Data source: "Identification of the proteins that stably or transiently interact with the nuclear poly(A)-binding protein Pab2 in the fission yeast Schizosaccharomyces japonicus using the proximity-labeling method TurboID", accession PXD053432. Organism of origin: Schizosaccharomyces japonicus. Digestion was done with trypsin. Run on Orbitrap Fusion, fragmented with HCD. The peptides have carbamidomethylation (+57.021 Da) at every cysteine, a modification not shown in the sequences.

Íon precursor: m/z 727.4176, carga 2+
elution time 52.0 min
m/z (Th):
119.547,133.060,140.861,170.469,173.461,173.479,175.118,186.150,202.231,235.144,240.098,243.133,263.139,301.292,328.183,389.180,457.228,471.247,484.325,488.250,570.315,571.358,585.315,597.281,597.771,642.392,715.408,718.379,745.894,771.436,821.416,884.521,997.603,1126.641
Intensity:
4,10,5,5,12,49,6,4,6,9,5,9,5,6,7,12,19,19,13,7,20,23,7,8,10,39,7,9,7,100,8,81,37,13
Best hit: VDLELIEASPIVR - confident, 99%
Share of listed intensity explained: 66%; Bond coverage: 8 of 12; Protein match: Phenylalanine--tRNA ligase alpha subunit (frs2, B6K4R4); Taxon: Schizosaccharomyces japonicus; Order not fixed by the main ion series: V1-L3, P10-V12
Peaks accounted for:
y1: 175.118
internal LE: 243.133
b3: 328.183
b4: 457.228
internal DLEL: 471.247
y4: 484.325
b5: 570.315
y5: 571.358
y6: 642.392
y7: 771.436
y8: 884.521
y9: 997.603
y10: 1126.641